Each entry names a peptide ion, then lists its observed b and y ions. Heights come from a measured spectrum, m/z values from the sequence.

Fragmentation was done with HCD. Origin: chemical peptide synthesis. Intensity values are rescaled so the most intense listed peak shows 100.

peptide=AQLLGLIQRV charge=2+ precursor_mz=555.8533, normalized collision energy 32
200.103 98 b2
274.187 5 y2
313.187 47 b3
399.763 1 y7²⁺
402.246 11 y3
426.271 2 b4
483.293 2 b5
515.330 21 y4
596.377 2 b6
628.414 12 y5
685.436 100 y6
798.520 66 y7
911.604 61 y8

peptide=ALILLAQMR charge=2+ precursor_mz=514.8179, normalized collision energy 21
175.119 7 y1
185.128 46 b2
298.213 70 b3
306.159 9 y2
411.297 46 b4
422.757 47 y7²⁺
434.218 18 y3
505.255 77 y4
524.381 27 b5
595.418 9 b6
618.339 89 y5
731.423 100 y6
844.507 45 y7

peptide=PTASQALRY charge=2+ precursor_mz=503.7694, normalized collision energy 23
182.081 4 y1
199.108 41 b2
270.145 11 b3
338.182 11 y2
357.177 8 b4
404.719 2 y7²⁺
413.233 36 b8²⁺
451.266 10 y3
455.243 4 y8²⁺
485.235 6 b5
522.303 21 y4
556.273 4 b6
650.362 16 y5
669.357 5 b7
737.394 43 y6
808.431 100 y7
825.458 2 b8
909.479 54 y8